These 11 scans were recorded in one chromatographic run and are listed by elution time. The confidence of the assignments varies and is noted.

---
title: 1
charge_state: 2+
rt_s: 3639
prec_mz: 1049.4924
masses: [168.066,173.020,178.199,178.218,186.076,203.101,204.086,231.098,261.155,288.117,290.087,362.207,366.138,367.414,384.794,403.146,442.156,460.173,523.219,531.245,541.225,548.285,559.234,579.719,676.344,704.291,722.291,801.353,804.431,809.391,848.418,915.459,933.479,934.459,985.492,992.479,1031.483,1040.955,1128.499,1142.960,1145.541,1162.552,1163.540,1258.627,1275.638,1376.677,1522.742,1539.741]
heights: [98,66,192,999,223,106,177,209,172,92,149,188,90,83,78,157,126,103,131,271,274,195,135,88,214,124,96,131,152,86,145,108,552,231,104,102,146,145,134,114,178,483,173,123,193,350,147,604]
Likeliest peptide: TEGDGVYTLNN[Deamidated]EKQWTNK (98%)
Identified fragments: 203.101: a2 | 231.098: b2 | 261.155: y2 | 288.117: b3 | 362.207: y3 | 403.146: b4 | 442.156: b5-H2O | 460.173: b5 | 531.245: a6 | 541.225: b6-H2O | 548.285: y4 | 559.234: b6 | 676.344: y5 | 704.291: b7-H2O | 722.291: b7 | 804.431: y6 | 848.418: y14^2 | 915.459: y7-H2O | 933.479: y7 | 934.459: y16^2 | 1031.483: y8-NH3 | 1145.541: y9-NH3 | 1162.552: y9 | 1258.627: y10-NH3 | 1275.638: y10 | 1376.677: y11 | 1522.742: y12-NH3 | 1539.741: y12

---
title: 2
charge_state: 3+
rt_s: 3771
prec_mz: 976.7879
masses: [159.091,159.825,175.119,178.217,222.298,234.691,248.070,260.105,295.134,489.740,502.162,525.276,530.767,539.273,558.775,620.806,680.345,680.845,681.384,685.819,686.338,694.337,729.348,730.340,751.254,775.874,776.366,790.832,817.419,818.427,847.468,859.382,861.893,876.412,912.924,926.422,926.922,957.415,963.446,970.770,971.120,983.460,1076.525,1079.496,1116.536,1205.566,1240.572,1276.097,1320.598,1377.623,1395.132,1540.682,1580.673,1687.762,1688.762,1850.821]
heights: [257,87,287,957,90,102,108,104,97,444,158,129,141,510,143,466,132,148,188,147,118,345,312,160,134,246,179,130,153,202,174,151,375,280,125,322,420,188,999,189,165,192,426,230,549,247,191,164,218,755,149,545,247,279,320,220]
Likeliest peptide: KNRPANHC[Carbamidomethyl]VYFYGDEISFSC[Carbamidomethyl]HGIR as its M+1 isotope (99%)
Identified fragments: 175.119: y1 | 248.070: internal-SC[Carbamidomethyl] | 260.105: internal-C[Carbamidomethyl]V | 489.740: b8^2 | 530.767: b9-NH3^2 | 539.273: b9^2 | 620.806: b10^2 | 681.384: b6 | 685.819: b11-NH3^2 | 694.337: b11^2 | 729.348: y6 | 775.874: b12^2 | 818.427: b7 | 859.382: y7-NH3 | 861.893: b14^2 | 876.412: y7 | 926.422: b15^2 | 926.922: b15^2 M+1 | 963.446: y8 | 970.770: parent-NH3^3 | 1076.525: y9 | 1205.566: y10 | 1320.598: y11 | 1377.623: y12 | 1540.682: y13 | 1687.762: y14 | 1688.762: y14 M+1 | 1850.821: y15

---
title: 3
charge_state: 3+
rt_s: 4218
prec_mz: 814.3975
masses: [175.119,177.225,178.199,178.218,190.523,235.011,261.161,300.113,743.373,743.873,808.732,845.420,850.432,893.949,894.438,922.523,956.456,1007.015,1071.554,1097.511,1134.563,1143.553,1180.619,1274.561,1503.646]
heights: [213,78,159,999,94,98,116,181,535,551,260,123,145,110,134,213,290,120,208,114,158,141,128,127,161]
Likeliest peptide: C[Pyro-carbamidomethyl]REILSVDC[Carbamidomethyl]SANNPAQAQLRR (40%)
Identified fragments: 175.119: y1 | 300.113: b2 | 743.373: y13^2 | 743.873: y13^2 M+1 | 808.732: parent-NH3^3 | 850.432: y15^2 | 893.949: y16^2 | 922.523: y8-NH3 | 956.456: b8 | 1007.015: y18^2 | 1071.554: y19^2 | 1274.561: b11

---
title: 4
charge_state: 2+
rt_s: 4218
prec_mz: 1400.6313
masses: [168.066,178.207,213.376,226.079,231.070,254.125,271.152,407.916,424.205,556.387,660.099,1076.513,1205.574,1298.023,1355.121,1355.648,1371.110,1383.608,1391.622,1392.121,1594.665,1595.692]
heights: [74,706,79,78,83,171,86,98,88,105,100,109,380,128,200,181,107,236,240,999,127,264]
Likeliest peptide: NRPANHC[Carbamidomethyl]VYFYGDEISFSC[Carbamidomethyl]HGIR as its M+1 isotope (60%)
Identified fragments: 254.125: b2-NH3 | 271.152: b2 | 1076.513: y9 | 1205.574: y10 | 1391.622: parent-NH3^2 | 1392.121: parent-NH3^2 M+1 | 1594.665: b13

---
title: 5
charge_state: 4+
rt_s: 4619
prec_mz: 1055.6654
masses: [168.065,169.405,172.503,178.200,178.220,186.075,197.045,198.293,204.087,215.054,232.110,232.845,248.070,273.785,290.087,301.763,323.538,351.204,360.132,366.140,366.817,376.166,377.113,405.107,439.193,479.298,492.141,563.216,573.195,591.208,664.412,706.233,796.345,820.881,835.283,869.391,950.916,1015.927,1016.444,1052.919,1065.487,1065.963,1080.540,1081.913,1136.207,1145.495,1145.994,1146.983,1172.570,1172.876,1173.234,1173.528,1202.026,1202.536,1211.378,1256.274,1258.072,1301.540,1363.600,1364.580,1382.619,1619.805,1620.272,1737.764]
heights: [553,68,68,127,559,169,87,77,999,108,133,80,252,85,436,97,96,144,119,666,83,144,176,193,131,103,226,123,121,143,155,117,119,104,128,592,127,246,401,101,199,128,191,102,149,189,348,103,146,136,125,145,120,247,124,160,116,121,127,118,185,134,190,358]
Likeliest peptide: SC[Carbamidomethyl]EDVDEC[Carbamidomethyl]SENM[Oxidation]C[Carbamidomethyl]AQLC[Carbamidomethyl]VNYPGGYTC[Carbamidomethyl]YC[Carbamidomethyl]DGKKGFK as its M+2 isotope (75%); alternatively SC[Carbamidomethyl]EDVDEC[Carbamidomethyl]SEN[Deamidated]M[Oxidation]C[Carbamidomethyl]AQLC[Carbamidomethyl]VNYPGGYTC[Carbamidomethyl]YC[Carbamidomethyl]DGKKGFK as its M+1 isotope (10%)
Either deamidation, or the instrument picked a heavier isotope.
Identified fragments (best match): 248.070: b2 | 351.204: y3 | 360.132: internal-C[Carbamidomethyl]AQ | 377.113: b3 | 405.107: internal-C[Carbamidomethyl]ED | 479.298: y4 | 492.141: b4 | 563.216: a5 | 573.195: b5-H2O | 591.208: b5 | 664.412: y6 | 706.233: b6 | 796.345: y20^3 | 835.283: b7 | 869.391: y15^2 | 950.916: y16^2 | 1211.378: b10 | 1258.072: y21^2 | 1363.600: y11 | 1364.580: y23-H2O^2 | 1737.764: y15

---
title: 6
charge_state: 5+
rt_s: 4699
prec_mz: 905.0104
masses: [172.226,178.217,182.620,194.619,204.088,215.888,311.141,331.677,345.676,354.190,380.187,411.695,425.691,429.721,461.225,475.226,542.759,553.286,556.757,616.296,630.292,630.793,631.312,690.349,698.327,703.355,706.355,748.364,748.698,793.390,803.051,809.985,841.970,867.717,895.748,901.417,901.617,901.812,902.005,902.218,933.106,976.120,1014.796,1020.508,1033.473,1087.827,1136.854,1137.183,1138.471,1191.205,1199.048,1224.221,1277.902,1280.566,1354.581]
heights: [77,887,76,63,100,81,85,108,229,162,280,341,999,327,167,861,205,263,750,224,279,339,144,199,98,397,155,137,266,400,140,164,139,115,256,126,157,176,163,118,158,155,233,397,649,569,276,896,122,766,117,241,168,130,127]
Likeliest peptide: NRPANHC[Carbamidomethyl]VYFYGDEISFSC[Carbamidomethyl]HGIRRFSATC[Carbamidomethyl]QADGTWSPR as its M+1 isotope (90%)
Identified fragments: 311.141: internal-YF | 345.676: b6^2 | 425.691: b7^2 | 475.226: b8^2 | 553.286: b5 | 556.757: b9^2 | 630.292: b10^2 | 630.793: b10^2 M+1 | 690.349: b6 | 703.355: y6 | 933.106: y24^3 | 976.120: y25^3 | 1033.473: y27^3 | 1087.827: y28^3 | 1136.854: y29^3 | 1137.183: y29^3 M+1 | 1191.205: y30^3 | 1224.221: y31^3

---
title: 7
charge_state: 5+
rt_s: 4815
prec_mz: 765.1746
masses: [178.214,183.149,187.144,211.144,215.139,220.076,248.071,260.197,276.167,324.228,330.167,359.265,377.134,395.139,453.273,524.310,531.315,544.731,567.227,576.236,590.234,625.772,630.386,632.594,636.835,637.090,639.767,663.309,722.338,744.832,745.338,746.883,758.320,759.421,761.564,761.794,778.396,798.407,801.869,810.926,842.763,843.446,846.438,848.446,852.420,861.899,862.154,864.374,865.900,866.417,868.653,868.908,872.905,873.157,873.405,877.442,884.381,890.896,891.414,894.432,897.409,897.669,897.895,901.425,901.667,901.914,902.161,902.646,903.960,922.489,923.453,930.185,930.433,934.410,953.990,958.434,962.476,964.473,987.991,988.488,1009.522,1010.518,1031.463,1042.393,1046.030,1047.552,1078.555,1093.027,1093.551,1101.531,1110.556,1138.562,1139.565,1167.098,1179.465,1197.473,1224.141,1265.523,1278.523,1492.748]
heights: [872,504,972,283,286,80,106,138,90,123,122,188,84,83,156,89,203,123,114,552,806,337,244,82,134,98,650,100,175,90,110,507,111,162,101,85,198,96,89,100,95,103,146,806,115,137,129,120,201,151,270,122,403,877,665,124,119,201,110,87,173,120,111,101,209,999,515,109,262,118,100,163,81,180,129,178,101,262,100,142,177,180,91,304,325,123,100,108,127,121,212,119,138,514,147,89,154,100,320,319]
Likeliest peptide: C[Carbamidomethyl]SFTKEEC[Carbamidomethyl]HVPILEANVDAKPEKESYEVGDVLK as its M+1 isotope (99%)
Organism: Macaca mulatta
Identified fragments: 220.076: a2 | 248.071: b2 | 260.197: y2 | 324.228: internal-PIL | 359.265: y3 | 377.134: b3-H2O | 395.139: b3 | 453.273: internal-PILE | 524.310: internal-PILEA | 531.315: y5 | 590.234: b9^2 | 630.386: y6 | 639.767: b10^2 | 744.832: b12^2 | 745.338: b12^2 M+1 | 746.883: y13^2 | 759.421: y7 | 761.564: parent-NH3^5 | 778.396: y21^3 | 810.926: y14^2 | 846.438: y15^2 | 848.446: y23^3 | 865.900: b14^2 | 901.425: b15^2 | 903.960: y16^2 | 922.489: y8 | 958.434: b16^2 | 1009.522: y9 | 1010.518: y18^2 | 1042.393: b8 | 1046.030: y19^2 | 1110.556: y20^2 | 1138.562: y10 | 1139.565: y10 M+1 | 1167.098: y21^2 | 1179.465: b9 | 1278.523: b10 | 1492.748: y13

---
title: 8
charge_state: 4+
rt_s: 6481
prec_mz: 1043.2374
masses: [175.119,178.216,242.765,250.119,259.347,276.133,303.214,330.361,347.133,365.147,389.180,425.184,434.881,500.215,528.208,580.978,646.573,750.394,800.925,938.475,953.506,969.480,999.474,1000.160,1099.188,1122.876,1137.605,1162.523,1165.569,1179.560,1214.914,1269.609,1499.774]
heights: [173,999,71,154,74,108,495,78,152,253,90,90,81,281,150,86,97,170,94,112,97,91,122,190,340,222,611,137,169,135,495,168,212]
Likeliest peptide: YSNYFQAPSDYRYYPYQSFQTPQHPSFLFQDKR as its M+1 isotope (90%)
Identified fragments: 175.119: y1 | 276.133: internal-FQ | 303.214: y2 | 347.133: b3-H2O | 365.147: b3 | 389.180: internal-PYQ | 425.184: internal-NYF | 500.215: a4 | 528.208: b4 | 750.394: y12^2 | 800.925: y13^2 | 938.475: y15^2 | 953.506: y7 | 999.474: y23^3 | 1099.188: y26^3 | 1122.876: y27^3 | 1137.605: y9 | 1165.569: y28^3 | 1499.774: y12

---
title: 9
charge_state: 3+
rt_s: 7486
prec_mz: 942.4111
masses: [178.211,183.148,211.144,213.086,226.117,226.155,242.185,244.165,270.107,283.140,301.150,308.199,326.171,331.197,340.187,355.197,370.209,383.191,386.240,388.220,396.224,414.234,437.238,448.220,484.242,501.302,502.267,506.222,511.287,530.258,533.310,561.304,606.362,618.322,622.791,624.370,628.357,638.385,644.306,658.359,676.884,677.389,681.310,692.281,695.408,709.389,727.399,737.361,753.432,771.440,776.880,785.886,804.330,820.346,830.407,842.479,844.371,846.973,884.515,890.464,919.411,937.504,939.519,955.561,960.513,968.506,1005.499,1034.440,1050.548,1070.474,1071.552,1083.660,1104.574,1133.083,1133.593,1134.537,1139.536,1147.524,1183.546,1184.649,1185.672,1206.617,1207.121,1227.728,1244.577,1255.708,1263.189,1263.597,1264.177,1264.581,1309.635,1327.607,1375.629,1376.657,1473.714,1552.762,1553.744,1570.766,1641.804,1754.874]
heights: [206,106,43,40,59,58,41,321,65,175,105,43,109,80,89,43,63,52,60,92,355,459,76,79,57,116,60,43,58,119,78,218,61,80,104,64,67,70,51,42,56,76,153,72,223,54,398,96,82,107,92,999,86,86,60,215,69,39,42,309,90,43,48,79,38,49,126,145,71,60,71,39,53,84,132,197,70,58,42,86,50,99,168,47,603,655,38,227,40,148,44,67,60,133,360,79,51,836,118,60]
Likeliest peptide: TNTNVNC[Carbamidomethyl]PIEC[Carbamidomethyl]FMPLDVQADREDS (90%)
Organism: Macaca mulatta
Identified fragments: 506.222: y4 | 530.258: b5 | 622.791: y11^2 | 644.306: b6 | 692.281: y6 | 804.330: b7 | 820.346: y7 | 919.411: y8 | 1034.440: y9 | 1147.524: y10 | 1244.577: y11 | 1375.629: y12

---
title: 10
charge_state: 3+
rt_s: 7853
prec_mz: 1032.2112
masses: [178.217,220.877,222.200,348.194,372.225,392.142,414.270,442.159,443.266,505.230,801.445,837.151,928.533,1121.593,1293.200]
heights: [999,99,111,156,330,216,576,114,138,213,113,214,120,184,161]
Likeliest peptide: ALYYDLISSPDIHGTYKELLGTVTAPQK as its M+1 isotope (60%)
Identified fragments: 348.194: b3 | 372.225: y3 | 442.159: internal-YYD | 443.266: y4 | 801.445: y8 | 928.533: y17^2 | 1121.593: y21^2

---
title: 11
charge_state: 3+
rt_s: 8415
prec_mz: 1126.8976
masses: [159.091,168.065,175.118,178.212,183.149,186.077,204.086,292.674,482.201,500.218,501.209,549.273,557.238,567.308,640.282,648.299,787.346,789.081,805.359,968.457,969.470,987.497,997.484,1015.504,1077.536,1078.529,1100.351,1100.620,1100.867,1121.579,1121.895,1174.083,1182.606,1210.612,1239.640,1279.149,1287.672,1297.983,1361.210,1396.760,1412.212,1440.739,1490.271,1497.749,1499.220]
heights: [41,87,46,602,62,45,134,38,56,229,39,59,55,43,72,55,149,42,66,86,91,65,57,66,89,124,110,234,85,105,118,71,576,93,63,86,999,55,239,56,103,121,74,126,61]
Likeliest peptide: C[Pyro-carbamidomethyl]LKDGTFPLPIGQSVTVTRDLEGTYLC[Carbamidomethyl]QAR (35%)
Identified fragments: 175.118: y1 | 482.201: b4-H2O | 500.218: b4 | 557.238: b5 | 640.282: b6-H2O | 787.346: b7-H2O | 805.359: b7 | 968.457: y8 | 987.497: a9 | 997.484: b9-H2O | 1015.504: b9 | 1077.536: y19^2 | 1174.083: y21-NH3^2 | 1182.606: y21^2 | 1210.612: y10 | 1279.149: y23-NH3^2 | 1287.672: y23^2 | 1361.210: y24^2 | 1497.749: b14

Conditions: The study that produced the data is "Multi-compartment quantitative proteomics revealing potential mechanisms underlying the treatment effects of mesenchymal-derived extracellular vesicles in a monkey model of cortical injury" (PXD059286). The sample was sourced from Macaca mulatta. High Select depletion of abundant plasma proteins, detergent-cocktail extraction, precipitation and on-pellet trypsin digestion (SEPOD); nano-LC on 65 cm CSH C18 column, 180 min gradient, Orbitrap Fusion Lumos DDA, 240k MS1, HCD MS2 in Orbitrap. Recorded for this sample: material: depleted plasma; health: cortical injury of primary motor cortex; time: 14 days after injury (before second infusion). The peptides result from digestion with trypsin. The fragmentation method was HCD, and the measurements were made on Orbitrap Fusion Lumos.